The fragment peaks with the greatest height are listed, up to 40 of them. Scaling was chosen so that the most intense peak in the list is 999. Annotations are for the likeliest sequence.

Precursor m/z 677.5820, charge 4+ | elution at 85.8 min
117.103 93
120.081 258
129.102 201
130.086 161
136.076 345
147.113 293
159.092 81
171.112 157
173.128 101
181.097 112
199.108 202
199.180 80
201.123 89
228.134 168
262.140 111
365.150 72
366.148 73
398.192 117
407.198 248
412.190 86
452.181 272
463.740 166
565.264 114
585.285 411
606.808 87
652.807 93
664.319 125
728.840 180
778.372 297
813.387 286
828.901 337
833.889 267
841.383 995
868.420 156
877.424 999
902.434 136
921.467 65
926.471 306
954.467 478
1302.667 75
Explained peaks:
877.424,y15²⁺
841.383,b7
954.467,b8
585.285,y15³⁺
136.076,immonium Y
828.901,y14²⁺
926.471,a8
778.372,y13²⁺
147.113,y1
813.387,a7
452.181,y4
120.081,immonium F
199.108,internal-PT
129.102,y1-H2O
728.840,y12²⁺
228.134,internal-QV
130.086,y1-NH3
171.112,internal-PT-CO
868.420,y15-H2O²⁺
664.319,y11²⁺
565.264,y5
181.097,internal-PT-H2O
262.140,y2
173.128,internal-TV-CO
201.123,internal-TV
606.808,y10²⁺
412.190,b7-H2O²⁺
365.150,y3
ID: GTFRESYIPTVEDTYRQVISCDK
Reliability: 99%
Alternative assignments: nothing close
Formula: C118H183N31O40S; Share of listed intensity explained: 83%; Bond coverage: 12 of 22; From protein: GTP-binding protein Di-Ras2 (Diras2, Q5PR73); Taxon: Mus musculus; Measured neutral mass: 2706.299 Da

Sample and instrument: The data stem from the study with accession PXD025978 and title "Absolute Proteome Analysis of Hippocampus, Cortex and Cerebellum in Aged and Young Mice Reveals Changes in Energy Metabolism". Origin (species): Mus musculus. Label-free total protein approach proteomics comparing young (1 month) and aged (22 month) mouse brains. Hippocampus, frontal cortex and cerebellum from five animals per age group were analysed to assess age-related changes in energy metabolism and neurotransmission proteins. The sample: strain: C57BL/10J; extract: SDS lysate, MED FASP LysC and trypsin digest. The proteins had been digested by trypsin. The peptide ions were fragmented by HCD; the mass spectrometer was Q Exactive HF.